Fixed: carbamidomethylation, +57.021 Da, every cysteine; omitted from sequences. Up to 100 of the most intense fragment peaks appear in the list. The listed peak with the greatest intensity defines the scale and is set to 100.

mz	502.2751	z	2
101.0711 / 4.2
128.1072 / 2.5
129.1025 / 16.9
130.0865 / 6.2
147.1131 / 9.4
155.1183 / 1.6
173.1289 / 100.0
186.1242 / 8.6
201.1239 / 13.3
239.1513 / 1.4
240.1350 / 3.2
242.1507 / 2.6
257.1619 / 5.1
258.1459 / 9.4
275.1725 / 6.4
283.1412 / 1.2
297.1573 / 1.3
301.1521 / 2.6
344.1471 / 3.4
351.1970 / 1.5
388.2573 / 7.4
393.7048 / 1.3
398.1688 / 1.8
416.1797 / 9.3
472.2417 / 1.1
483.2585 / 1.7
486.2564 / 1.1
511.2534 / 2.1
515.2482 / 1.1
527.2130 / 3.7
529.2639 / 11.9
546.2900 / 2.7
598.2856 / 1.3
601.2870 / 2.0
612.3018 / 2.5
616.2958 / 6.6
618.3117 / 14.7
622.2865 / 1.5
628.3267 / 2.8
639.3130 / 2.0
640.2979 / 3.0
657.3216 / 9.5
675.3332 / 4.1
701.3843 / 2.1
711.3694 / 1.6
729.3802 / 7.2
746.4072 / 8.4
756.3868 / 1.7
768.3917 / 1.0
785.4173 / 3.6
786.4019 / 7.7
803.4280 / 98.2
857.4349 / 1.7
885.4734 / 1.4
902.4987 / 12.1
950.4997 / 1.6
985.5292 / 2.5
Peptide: TVGKDDIQK 0.99
Modifications: none; Calculated monoisotopic mass: 1002.5346 Da; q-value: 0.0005; Measured neutral mass: 1002.536 Da; Specificity: one end was not made by the enzyme
Ion assignments:
173.1289,a2
803.4280,y7
129.1025,y1-H2O
618.3117,y5
201.1239,b2
902.4987,y8
147.1131,y1
258.1459,b3
416.1797,int. GKDD
186.1242,int. GK
746.4072,y6
786.4019,y7-NH3
388.2573,y3
729.3802,b7
616.2958,b6
275.1725,y2
130.0865,y1-NH3
257.1619,y2-H2O
101.0711,Imm-Q
785.4173,y7-H2O
344.1471,int. DDI
240.1350,b3-H2O
301.1521,int. GKD
242.1507,int. IQ
701.3843,a7
601.2870,y5-NH3
857.4349,b8
483.2585,b5-H2O
711.3694,b7-H2O
885.4734,y8-NH3
598.2856,b6-H2O
393.7048,y7-NH3++
472.2417,int. KDDI
486.2564,y4-NH3

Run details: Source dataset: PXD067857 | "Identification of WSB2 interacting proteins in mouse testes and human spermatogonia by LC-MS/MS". Species listed for the study: Homo sapiens and Mus musculus. Digestion: trypsin. The peptides were measured on Orbitrap Fusion Lumos. Peaks come from MaxQuant's processed lists, in which most multiply charged fragments are given as 1+.